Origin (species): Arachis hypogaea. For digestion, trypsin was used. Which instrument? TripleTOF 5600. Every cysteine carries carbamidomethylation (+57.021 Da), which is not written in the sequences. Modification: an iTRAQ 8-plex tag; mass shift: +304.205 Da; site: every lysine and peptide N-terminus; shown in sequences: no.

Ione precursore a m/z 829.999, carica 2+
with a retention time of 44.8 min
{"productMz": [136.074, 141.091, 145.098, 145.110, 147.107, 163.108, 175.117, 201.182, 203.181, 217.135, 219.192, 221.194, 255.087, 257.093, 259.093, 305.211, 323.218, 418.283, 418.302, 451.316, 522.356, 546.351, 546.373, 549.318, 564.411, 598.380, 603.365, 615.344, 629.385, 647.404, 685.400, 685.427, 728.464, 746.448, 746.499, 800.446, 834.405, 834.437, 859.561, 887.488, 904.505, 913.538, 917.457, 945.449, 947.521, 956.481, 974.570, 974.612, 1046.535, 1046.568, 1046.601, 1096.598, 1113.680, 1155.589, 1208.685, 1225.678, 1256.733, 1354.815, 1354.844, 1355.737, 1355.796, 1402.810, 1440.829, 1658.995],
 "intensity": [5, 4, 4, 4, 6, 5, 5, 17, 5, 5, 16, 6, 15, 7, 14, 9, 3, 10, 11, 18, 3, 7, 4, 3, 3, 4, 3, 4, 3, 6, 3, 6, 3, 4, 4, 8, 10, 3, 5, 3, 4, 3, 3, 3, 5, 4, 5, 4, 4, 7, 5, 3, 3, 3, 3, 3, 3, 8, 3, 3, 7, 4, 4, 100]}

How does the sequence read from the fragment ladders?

The precursor is at m/z 829.999, its charge is 2+, and its neutral mass is 1657.983 Da.

y ladder, starting at 19.018 for water plus a proton, read from the C-terminus:
y1 451.316: +432.298 = K(+304.21)
y2 598.380: +147.064 = F
y3 685.427: +87.047 = S
y4 800.446: +115.019 = D
y5 913.538: +113.092 = L/I
Subtract the last y ion from the whole peptide (MH+): 745.45 = a stretch of undetermined residues

b ladder from the N-terminus, baseline proton = 1.007:
b1 418.302: +417.295 = L/I with the terminal +304.21
b2 546.351: +128.049 = Q
b3 647.404: +101.053 = T
b5 859.561: +212.157 = maybe L/I + V; order not shown
b6 974.570: +115.009 = D
b8 1208.685: +234.115 = maybe A + Y, or F + S, or H + P; order not shown
Subtract the last b ion from the whole peptide (MH+, less water): 432.30 = K(+304.21)

b 647.404 plus y 913.538 differs from the neutral mass plus two protons by 99.06 = V

The assignment is LQTVIDSFK, and calculation gives its mass as 1657.986 Da. The ladders do not distinguish L from I.

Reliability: 99%
What each peak is:
1658.995 → p+
451.316 → y1+
418.302 → b1+
305.211 → tag ion
800.446 → y4+
546.351 → b2+
685.427 → y3+
647.404 → b3+
974.570 → b6+
859.561 → b5+
598.380 → y2+
913.538 → y5+
728.464 → b4-H2O+
629.385 → b3-H2O+
1208.685 → b8+
1096.598 → y7-NH3+